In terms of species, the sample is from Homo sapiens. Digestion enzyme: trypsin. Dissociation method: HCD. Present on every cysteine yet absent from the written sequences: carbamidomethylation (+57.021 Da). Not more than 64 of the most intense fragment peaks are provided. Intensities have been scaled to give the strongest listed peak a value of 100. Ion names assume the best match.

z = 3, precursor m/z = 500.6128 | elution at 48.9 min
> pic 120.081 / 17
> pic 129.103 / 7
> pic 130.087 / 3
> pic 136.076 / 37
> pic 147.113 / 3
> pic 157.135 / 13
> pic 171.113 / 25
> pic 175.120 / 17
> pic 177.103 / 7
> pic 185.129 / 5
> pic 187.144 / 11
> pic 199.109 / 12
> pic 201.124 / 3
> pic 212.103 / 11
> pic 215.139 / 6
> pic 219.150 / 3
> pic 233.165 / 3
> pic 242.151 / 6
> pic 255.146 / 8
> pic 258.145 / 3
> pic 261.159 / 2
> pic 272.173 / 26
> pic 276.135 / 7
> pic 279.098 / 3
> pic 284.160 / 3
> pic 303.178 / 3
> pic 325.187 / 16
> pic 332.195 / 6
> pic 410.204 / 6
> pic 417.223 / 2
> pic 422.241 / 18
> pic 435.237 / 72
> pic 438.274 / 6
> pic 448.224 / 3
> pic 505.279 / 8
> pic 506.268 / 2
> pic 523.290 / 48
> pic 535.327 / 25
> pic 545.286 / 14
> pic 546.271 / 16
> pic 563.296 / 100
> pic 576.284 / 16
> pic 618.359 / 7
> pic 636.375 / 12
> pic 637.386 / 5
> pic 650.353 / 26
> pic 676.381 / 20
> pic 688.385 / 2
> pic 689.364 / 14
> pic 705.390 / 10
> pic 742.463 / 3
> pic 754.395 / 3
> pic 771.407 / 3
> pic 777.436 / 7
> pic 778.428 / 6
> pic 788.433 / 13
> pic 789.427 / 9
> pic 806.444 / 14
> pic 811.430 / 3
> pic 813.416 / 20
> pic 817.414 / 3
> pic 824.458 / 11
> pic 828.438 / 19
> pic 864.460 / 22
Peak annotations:
  175.120 y1
  272.173 y2
  435.237 y3
  563.296 y4
  676.381 y5
  777.436 y6
  864.460 y7
  199.109 b2
  410.204 b4
  523.290 b5
  636.375 b6
  824.458 b8
  255.146 y2-NH3
  417.223 y3-H2O
  545.286 y4-H2O
  546.271 y4-NH3
  505.279 b5-H2O
  506.268 b5-NH3
  618.359 b6-H2O
  705.390 b7-H2O
  806.444 b8-H2O
  171.113 a2
  187.144 internal-TL-CO
  201.124 internal-LS
  212.103 internal-PN
  215.139 internal-TL
  242.151 internal-LQ
  325.187 internal-PNL
  422.241 internal-PPNL
  438.274 internal-PNLL
  535.327 internal-PPNLL
  136.076 imm(Y)
Putative peptide: TPPNLLSTLQYPR (almost certain, 99%)
PTMs: none; Chemical formula: C68H110N18O20; Monoisotopic mass: 1498.8144 Da; Mass error: +1.5 ppm; Protein match: Disabled homolog 2-interacting protein (DAB2IP, Q5VWQ8); Location: 935-947; Organism: Homo sapiens; Precursor neutral mass: 1498.817 Da; Order not shown by the fragments: T1-P2, P3-N4